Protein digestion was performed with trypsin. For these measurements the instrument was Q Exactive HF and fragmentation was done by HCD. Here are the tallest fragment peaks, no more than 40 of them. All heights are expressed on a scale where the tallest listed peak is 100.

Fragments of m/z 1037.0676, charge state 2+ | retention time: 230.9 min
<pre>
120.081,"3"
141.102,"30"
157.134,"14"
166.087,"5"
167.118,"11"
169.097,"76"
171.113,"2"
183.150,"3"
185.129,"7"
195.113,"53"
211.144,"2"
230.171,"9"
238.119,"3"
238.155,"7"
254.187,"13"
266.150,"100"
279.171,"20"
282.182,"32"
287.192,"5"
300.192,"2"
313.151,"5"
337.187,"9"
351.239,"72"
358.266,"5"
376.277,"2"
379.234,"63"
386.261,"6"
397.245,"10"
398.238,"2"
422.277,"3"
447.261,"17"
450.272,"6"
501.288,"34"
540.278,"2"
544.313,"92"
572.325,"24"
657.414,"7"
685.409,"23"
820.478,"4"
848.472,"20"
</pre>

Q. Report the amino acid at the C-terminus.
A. Phenylalanine, written F.

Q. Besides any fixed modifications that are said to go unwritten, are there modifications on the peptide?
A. Yes, record a TMT 6/10/11-plex tag on the N-terminus.

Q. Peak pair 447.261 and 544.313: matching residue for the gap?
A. The difference is 97.052, which corresponds to proline (P), residue mass 97.053.

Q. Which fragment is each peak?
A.
ion	m/z
y1+ +F	166.087
y2+ +I	279.171
y4+ +PA	447.261
y5+ +P	544.313
b1+ +[TMT6plex]-G	287.192
b2+ +V	386.261
b3+ +D	501.288
b4+ +A	572.325
b5+ +L	685.409
b6+ +Y	848.472
a2+	358.266
a5+	657.414
a6+	820.478
int APP	266.150
int PAI	282.182
int PTGG	313.151
int AAPP	337.187
int PPAI	379.234
immonium F	120.081
tag ion	230.171

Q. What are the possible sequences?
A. [TMT6plex]-GVDALYPTGGLGGAAPPAIF (99%)

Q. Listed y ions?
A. y1, y2, y4 and y5.

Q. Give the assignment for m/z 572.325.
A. The ion observed at m/z 572.325 is b4+. It represents the first 4 residues (GVDA), charge 1+.

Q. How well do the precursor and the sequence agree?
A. Calculation gives m/z 1037.0645, hence an error of +2.9 ppm.

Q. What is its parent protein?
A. Light harvesting protein (Lhcf32, R1CP00), residues 202 to 221 (shared; other genes: 3).